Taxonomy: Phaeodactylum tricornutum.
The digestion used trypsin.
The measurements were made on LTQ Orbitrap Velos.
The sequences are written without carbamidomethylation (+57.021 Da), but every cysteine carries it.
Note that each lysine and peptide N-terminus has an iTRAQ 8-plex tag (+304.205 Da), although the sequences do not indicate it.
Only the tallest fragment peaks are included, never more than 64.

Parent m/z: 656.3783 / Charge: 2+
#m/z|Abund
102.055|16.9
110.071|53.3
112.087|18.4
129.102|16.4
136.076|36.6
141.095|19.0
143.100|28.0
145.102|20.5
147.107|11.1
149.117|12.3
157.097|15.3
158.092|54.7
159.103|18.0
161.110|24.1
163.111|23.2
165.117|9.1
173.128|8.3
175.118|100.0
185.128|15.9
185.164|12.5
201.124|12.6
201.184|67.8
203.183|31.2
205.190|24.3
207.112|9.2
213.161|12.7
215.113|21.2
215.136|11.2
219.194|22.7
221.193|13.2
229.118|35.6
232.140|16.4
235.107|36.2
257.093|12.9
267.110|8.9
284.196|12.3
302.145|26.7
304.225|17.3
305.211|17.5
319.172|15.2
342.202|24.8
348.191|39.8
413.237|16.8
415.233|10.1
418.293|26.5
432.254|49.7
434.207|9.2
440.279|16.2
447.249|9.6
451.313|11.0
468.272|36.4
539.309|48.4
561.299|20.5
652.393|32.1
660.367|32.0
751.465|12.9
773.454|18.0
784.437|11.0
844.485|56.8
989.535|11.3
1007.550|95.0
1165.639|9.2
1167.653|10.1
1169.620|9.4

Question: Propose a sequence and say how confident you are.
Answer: YAIVEISGR [0.99]

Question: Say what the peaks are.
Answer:
m/z 175.12: y1
m/z 232.14: y2
m/z 319.17: y3
m/z 432.25: y4
m/z 561.30: y5
m/z 660.37: y6
m/z 773.45: y7
m/z 844.49: y8
m/z 468.27: b1
m/z 539.31: b2
m/z 652.39: b3
m/z 751.47: b4
m/z 158.09: y1-NH3
m/z 215.11: y2-NH3
m/z 302.15: y3-NH3
m/z 415.23: y4-NH3
m/z 440.28: a1
m/z 284.20: internal AIV
m/z 342.20: internal IVE
m/z 413.24: internal AIVE
m/z 102.06: imm. E
m/z 112.09: imm. R-NH3
m/z 136.08: imm. Y
m/z 305.21: intact tag

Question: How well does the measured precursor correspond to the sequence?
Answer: Since the calculated m/z is 656.3823, the error works out to -6.1 ppm.

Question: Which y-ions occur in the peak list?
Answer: y1, y2, y3, y4, y5, y6, y7 and y8.